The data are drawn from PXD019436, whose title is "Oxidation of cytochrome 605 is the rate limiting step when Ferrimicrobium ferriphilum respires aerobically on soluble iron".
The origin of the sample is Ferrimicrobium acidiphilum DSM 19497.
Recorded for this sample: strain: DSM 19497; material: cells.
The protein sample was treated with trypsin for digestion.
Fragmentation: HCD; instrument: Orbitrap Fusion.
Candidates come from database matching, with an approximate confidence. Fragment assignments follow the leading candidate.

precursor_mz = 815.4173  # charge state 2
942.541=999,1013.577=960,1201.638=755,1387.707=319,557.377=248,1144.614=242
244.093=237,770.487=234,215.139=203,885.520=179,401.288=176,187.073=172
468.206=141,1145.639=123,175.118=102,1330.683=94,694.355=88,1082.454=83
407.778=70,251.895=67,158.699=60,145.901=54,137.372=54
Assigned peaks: 175.118 [y1], 187.073 [GE internal], 215.139 [a2], 244.093 [GEG internal], 401.288 [y3], 468.206 [b5-H2O], 557.377 [y5], 694.355 [y14²⁺], 770.487 [y7], 885.520 [y8], 942.541 [y9], 1013.577 [y10], 1144.614 [y11], 1201.638 [y12], 1330.683 [y13], 1387.707 [y14]
Suggested sequence: ELGEGMAGDNVGVLLR (confident, 99%)
PTMs: none; Theoretical neutral mass: 1628.8192 Da; Mass error: +0.5 ppm; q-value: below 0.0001; Neutral mass: 1628.820 Da; Order not shown by the fragments: E1-L2, N10-V11, G12-V13